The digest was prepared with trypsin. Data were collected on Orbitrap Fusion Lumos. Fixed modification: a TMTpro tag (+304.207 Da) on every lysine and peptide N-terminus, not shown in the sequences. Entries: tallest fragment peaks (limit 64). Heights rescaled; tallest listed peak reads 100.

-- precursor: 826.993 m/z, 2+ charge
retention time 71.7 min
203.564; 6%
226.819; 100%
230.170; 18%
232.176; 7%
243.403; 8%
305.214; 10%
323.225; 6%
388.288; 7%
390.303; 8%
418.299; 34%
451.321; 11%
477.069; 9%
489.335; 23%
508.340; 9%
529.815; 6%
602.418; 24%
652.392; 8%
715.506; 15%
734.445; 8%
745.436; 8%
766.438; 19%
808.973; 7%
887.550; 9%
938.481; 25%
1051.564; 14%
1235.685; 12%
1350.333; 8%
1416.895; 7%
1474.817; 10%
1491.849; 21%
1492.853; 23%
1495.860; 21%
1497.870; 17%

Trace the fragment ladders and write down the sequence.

Precursor at m/z 826.993 and 2+, hence neutral mass 1651.971 Da.

Stepping through the y ions from the C-terminus, beginning from water plus a proton (19.018):
y1 451.321: +432.303 = K(+304.21)
y2 508.340: +57.019 = G
y4 652.392: +144.052 = maybe G + S; order not shown
y5 766.438: +114.046 = N
y7 938.481: +172.043 = maybe D + G; order not shown
y8 1051.564: +113.083 = L/I
y10 1235.685: +184.121 = maybe A + L/I; order not shown
The last y ion falls 417.29 short of MH+, which corresponds to L/I with the terminal +304.21

Take a proton (1.007) as the start and read the b series from the N-terminus:
b1 418.299: +417.292 = L/I with the terminal +304.21
b2 489.335: +71.036 = A
b3 602.418: +113.083 = L/I
b4 715.506: +113.088 = L/I
b6 887.550: +172.044 = maybe D + G; order not shown

These steps get as far as LALL[gap 172.044]N[gap 144.052]GK, leaving the gaps open. L stands for leucine or isoleucine, which have the same mass.

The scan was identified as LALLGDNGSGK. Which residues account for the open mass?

Gap 172.044 -> GD (172.048)
Gap 144.052 -> GS (144.053)
Calculated mass 1651.975 Da; observed 1651.971 Da.

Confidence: 0.99
Fragment matches: 451.32: y1, 508.34: y2, 652.39: y4, 766.44: y5, 938.48: y7, 1051.56: y8, 1235.69: y10, 418.30: b1, 489.34: b2, 602.42: b3, 715.51: b4, 887.55: b6, 390.30: a1, 305.21: tag ion